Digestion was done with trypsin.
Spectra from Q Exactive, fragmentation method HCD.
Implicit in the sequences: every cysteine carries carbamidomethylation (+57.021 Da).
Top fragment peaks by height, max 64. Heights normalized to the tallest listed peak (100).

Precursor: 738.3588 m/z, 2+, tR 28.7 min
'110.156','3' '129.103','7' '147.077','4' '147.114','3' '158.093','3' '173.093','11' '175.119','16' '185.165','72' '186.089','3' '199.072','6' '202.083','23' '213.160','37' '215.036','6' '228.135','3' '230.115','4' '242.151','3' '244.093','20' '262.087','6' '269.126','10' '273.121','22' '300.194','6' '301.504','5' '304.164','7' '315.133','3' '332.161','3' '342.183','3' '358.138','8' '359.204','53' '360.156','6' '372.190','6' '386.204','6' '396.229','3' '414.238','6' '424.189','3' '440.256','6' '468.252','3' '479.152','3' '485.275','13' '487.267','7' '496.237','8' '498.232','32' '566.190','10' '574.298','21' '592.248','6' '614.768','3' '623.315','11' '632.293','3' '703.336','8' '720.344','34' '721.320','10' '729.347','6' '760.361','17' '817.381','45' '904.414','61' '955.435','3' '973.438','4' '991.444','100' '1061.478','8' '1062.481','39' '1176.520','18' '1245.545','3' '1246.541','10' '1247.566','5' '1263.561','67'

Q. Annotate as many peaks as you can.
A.
175.119 y(1)
359.204 y(3)
487.267 y(4)
574.298 y(5)
703.336 y(6)
760.361 y(7)
817.381 y(8)
904.414 y(9)
991.444 y(10)
1062.481 y(11)
1176.520 y(12)
1263.561 y(13)
632.293 y(13)^2
213.160 b(2)
300.194 b(3)
414.238 b(4)
485.275 b(5)
158.093 y(1)-17
342.183 y(3)-17
973.438 y(10)-18
1245.545 y(13)-18
1246.541 y(13)-17
396.229 b(4)-18
468.252 b(5)-17
185.165 a(2)
729.347 precursor-18^2
186.089 int. NA
202.083 int. SN
244.093 int. GGE
273.121 int. SNA
372.190 int. VSNA

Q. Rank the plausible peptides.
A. LVSNASSGGESQPSR (prob. 99%)